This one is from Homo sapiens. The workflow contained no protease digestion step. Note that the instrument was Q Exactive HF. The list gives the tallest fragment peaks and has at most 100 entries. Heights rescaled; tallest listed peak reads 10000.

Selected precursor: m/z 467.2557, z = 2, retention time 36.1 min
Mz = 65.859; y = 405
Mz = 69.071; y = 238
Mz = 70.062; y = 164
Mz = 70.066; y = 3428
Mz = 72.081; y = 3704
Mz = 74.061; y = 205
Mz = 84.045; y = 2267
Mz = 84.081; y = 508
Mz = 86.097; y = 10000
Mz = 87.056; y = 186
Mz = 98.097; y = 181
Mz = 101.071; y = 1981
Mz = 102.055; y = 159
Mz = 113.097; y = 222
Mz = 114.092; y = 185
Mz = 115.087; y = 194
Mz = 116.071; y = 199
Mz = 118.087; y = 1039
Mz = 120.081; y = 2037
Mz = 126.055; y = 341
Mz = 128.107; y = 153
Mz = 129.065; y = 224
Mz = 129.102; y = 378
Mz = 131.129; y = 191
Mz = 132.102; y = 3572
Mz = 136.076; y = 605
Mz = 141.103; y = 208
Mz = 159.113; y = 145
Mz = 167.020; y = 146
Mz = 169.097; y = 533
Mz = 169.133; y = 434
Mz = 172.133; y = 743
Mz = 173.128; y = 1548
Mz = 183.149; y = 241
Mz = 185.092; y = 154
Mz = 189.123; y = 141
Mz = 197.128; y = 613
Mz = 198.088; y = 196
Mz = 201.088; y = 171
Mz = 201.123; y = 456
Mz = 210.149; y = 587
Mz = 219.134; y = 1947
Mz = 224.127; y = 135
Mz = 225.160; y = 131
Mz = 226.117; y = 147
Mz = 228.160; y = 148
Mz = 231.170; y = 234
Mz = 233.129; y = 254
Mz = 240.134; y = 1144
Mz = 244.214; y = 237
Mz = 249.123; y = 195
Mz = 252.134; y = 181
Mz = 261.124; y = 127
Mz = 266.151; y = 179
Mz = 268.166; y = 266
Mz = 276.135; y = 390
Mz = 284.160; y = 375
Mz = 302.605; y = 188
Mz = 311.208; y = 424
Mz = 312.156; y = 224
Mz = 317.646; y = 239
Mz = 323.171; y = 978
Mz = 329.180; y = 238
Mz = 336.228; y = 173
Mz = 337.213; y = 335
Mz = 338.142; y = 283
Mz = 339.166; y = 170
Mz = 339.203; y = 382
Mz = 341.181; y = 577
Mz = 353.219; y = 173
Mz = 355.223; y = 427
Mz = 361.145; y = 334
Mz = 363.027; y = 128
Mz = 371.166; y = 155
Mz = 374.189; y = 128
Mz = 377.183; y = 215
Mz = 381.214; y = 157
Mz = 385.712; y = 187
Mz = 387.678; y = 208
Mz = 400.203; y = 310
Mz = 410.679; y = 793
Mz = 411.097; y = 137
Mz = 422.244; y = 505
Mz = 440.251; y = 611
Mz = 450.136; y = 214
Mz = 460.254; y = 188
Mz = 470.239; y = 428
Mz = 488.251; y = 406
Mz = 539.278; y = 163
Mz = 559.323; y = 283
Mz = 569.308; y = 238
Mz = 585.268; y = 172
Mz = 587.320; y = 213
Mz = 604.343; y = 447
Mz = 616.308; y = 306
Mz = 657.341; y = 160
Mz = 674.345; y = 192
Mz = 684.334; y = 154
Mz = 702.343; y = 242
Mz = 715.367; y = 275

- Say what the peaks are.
  132.102 y1; 219.134 y2; 197.128 b2; 268.166 b3; 339.203 b4; 440.251 b5; 587.320 b6; 114.092 y1-H2O; 201.123 y2-H2O; 329.180 y3-H2O; 422.244 b5-H2O; 569.308 b6-H2O; 169.133 a2; 311.208 a4; 559.323 a6; 141.103 internal-PA-CO; 169.097 internal-PA; 240.134 internal-PAA; 249.123 internal-TF; 276.135 internal-FQ; 341.181 internal-PAAT; 377.183 internal-TFQ; 488.251 internal-PAATF; 616.308 internal-PAATFQ; 70.066 immonium P; 72.081 immonium V; 74.061 immonium T; 84.045 immonium Q-NH3; 86.097 immonium L/I; 101.071 immonium Q; 120.081 immonium F

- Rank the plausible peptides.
  VPAATFQSI
Estimated confidence: confident
Other contenders: -

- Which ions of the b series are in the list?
  b2, b3, b4, b5 and b6.

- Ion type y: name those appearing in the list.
  y1 and y2.

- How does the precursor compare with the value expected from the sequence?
  m/z (calc) = 467.2556; error = +0.1 ppm.

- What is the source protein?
  E1A-binding protein p400 (EP400, Q96L91), residues 2642 to 2650.